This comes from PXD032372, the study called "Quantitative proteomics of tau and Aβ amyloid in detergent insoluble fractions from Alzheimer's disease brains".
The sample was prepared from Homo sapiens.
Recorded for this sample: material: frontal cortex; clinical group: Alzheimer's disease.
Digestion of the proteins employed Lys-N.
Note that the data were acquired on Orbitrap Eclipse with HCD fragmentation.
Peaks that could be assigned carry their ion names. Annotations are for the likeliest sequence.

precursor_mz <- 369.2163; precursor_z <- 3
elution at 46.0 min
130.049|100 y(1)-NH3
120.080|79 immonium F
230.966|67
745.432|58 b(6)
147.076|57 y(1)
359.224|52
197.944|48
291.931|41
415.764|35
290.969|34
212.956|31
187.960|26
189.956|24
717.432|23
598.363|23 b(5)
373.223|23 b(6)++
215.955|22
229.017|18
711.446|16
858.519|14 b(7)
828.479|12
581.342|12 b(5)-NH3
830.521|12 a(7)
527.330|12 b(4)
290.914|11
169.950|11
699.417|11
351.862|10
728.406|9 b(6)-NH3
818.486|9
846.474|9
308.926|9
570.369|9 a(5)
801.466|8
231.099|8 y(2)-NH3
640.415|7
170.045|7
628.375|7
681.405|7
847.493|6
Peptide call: KRLEAFLTQ 0.99
Chemical formula: C50H84N14O14; Explained intensity: 43%; Cleavages seen: 5 of 8; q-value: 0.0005; Neutral mass: 1104.627 Da; Stretches of unproven order: K1-E4